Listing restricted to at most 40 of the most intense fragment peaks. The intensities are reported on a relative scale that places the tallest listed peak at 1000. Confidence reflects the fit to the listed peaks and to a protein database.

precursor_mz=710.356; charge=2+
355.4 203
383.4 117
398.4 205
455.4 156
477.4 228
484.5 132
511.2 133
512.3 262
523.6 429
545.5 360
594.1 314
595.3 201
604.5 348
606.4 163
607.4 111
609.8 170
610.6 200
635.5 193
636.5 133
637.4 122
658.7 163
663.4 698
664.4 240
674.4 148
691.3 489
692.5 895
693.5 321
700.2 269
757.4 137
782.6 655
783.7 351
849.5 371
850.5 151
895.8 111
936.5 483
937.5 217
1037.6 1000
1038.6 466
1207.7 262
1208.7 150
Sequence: LVGITSWGEGC[+71.0371]AR
Chance of being right: 0.70
Could also be: none
Marked peaks:
477.4 → y4
606.4 → y5
663.4 → y6
849.5 → y7
936.5 → y8
1037.6 → y9
1207.7 → y11
604.5 → y11^2+
383.4 → b4
484.5 → b5
355.4 → a4
664.4 → y6 13C
850.5 → y7 13C
937.5 → y8 13C
1038.6 → y9 13C
1208.7 → y11 13C

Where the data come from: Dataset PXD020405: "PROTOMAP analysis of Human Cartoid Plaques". The sample analysed here came from Homo sapiens. Protease: trypsin. Fragmentation used: CID. Expect fragment mass errors of up to 0.5 m/z.